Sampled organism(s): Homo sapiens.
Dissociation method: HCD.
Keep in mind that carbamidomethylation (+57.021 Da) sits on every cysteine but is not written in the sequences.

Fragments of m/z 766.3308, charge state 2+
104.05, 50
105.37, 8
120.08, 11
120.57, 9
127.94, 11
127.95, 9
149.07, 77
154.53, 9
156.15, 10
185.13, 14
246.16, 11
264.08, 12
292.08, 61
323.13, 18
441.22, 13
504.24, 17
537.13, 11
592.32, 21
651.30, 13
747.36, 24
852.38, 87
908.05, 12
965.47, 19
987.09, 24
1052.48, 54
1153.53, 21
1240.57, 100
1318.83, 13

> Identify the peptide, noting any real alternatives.
MCSTSISNFEEAR
Match confidence: 99%

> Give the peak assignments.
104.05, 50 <imm M>
105.37, 8 <none>
120.08, 11 <imm F>
120.57, 9 <none>
127.94, 11 <none>
127.95, 9 <none>
149.07, 77 <none>
154.53, 9 <none>
156.15, 10 <none>
185.13, 14 <none>
246.16, 11 <y2>
264.08, 12 <a2>
292.08, 61 <b2>
323.13, 18 <none>
441.22, 13 <none>
504.24, 17 <y4>
537.13, 11 <none>
592.32, 21 <none>
651.30, 13 <y5>
747.36, 24 <none>
852.38, 87 <y7>
908.05, 12 <none>
965.47, 19 <y8>
987.09, 24 <none>
1052.48, 54 <y9>
1153.53, 21 <y10>
1240.57, 100 <y11>
1318.83, 13 <none>

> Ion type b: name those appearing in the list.
b2.

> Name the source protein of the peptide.
Protein GUCD1 (GUCD1, Q96NT3), residues 212 to 224.

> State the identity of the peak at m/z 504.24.
m/z 504.24 is labelled y4, which refers to the last 4 residues (EEAR), charge 1+.

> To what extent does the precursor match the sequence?
With a calculated m/z of 766.3294, the error comes to +1.8 ppm.